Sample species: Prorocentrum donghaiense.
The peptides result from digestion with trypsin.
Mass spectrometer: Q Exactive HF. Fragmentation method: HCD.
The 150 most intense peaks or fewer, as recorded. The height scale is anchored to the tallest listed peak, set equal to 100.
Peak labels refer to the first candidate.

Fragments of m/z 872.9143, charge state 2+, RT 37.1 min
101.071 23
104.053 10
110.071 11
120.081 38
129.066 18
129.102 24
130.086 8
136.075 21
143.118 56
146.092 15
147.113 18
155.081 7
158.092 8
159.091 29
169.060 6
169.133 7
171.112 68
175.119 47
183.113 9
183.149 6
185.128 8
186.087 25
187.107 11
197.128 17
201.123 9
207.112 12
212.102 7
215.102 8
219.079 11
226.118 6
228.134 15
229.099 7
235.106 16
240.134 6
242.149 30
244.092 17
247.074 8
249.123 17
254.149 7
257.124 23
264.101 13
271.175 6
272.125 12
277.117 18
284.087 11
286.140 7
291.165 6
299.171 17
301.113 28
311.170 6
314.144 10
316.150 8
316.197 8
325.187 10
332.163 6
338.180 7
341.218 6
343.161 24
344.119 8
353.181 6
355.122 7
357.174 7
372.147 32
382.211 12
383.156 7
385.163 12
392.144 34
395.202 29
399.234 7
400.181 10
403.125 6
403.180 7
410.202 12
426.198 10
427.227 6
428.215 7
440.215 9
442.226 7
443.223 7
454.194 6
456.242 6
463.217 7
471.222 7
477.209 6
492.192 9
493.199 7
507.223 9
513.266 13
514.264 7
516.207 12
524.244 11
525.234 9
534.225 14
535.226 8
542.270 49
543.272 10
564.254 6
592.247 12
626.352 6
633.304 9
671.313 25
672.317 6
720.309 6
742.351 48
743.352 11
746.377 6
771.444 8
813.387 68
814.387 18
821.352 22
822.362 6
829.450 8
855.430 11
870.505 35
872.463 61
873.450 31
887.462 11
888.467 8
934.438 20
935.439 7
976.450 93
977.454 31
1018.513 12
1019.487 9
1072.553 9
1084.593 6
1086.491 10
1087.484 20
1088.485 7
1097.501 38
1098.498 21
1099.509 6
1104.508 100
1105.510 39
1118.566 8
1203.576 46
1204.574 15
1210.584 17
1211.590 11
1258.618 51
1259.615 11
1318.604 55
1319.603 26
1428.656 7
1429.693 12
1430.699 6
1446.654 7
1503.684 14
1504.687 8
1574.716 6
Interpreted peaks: y1+ 175.12; y2+ 338.18; y3+ 395.20; y4+ 542.27; y5+ 671.31; y6+ 742.35; y7+ 813.39; y8+ 976.45; y9+ 1104.51; y11+ 1318.60; y12+ 1446.65; y13+ 1503.68; y14+ 1574.72; b2+ 171.11; b3+ 242.15; b4+ 299.17; b5+ 427.23; y1-NH3+ 158.09; y9-H2O+ 1086.49; y9-NH3+ 1087.48; y12-H2O+ 1428.66; b5-NH3+ 410.20; b6-H2O+ 524.24; b6-NH3+ 525.23; a2+ 143.12; a4+ 271.18; a5+ 399.23; int(AG) 129.07; int(LA) 185.13; int(GQ) 186.09; int(DV-CO) 187.11; int(YA-CO) 207.11; int(DV) 215.10; int(VQ) 228.13; int(YA) 235.11; int(QD) 244.09; int(EF-CO) 249.12; int(AGQ) 257.12; int(AAE) 272.13; int(EF) 277.12; int(GQD) 301.11; int(QDV) 343.16; int(AGQD) 372.15; int(GQDV) 400.18; int(QDVQ) 471.22; immonium Q 101.07; immonium F 120.08; immonium Y 136.08; y4+ 13C 543.27; y5+ 13C 672.32; y6+ 13C 743.35; y7+ 13C 814.39; y8+ 13C 977.45; y9-NH3+ 13C 1088.49; y9+ 13C 1105.51; y11+ 13C 1319.60; y13+ 13C 1504.69
First choice: GLAGQDVQYAAEFGYR [confident]
PTMs: none | Theoretical neutral mass: 1743.8216 Da | Error: -4.4 ppm | Backbone bonds with an ion: 13 of 15 | Protein: Homoserine dehydrogenase (PCOR1329_LOCUS56700, A0ABN9VC85) | Protein positions: 194-209 | Order not shown by the fragments: G1-L2, D6-V7